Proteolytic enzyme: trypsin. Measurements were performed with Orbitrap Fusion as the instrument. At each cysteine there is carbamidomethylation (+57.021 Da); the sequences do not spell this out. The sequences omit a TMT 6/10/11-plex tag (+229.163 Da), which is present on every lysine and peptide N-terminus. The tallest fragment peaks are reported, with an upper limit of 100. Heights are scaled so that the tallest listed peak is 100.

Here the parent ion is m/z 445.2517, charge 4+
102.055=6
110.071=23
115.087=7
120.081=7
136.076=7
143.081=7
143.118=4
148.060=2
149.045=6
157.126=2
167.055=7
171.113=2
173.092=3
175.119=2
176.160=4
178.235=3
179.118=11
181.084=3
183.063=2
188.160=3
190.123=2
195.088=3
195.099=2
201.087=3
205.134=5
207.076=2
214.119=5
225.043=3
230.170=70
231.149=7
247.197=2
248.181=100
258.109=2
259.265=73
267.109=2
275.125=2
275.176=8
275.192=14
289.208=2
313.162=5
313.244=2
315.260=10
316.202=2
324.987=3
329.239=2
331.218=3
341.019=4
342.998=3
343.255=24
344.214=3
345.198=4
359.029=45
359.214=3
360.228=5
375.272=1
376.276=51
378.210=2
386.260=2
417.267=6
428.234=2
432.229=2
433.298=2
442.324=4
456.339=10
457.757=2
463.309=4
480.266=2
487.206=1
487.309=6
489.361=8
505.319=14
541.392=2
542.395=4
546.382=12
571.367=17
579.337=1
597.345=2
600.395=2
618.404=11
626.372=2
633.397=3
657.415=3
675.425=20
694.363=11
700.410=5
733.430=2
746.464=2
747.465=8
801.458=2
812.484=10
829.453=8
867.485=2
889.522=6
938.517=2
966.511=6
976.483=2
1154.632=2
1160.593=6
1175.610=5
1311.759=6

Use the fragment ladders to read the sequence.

The neutral mass of the precursor (m/z 445.2517, 4+) is 1776.978 Da.

y ladder as read from the C-terminus, with water plus a proton (19.018) as the base:
y1 376.276: +357.258 = K(+229.16)
y2 505.319: +129.043 = E
y3 618.404: +113.085 = L/I
y4 675.425: +57.021 = G
y5 812.484: +137.059 = H
Remainder from the last y ion to MH+: 965.50 = an open gap

b series from the N-terminal end, starting value H+ (1.007):
b1 343.255: +342.248 = L/I with the terminal +229.16
b2 456.339: +113.084 = L/I
b3 571.367: +115.028 = D
b4 700.410: +129.043 = E
b5 829.453: +129.043 = E
b6 966.511: +137.058 = H
b8 1160.593: +194.082 = a gap (could be G + H, in either order)
MH+ minus water minus the last b ion: 599.38 = an open gap

The match is LLDEEHHGLEK (calculated mass 1776.978 Da). Note that the steps do not separate L from I.

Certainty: 0.99
Explained peaks: 376.276 [y1]; 505.319 [y2]; 618.404 [y3]; 675.425 [y4]; 812.484 [y5]; 343.255 [b1]; 456.339 [b2]; 571.367 [b3]; 700.410 [b4]; 829.453 [b5]; 966.511 [b6]; 1160.593 [b8]; 487.309 [y2-H2O]; 600.395 [y3-H2O]; 657.415 [y4-H2O]; 315.260 [a1]; 801.458 [a5]; 938.517 [a6]; 487.206 [internal LDEE]; 102.055 [immonium E]; 110.071 [immonium H]; 230.170 [intact tag]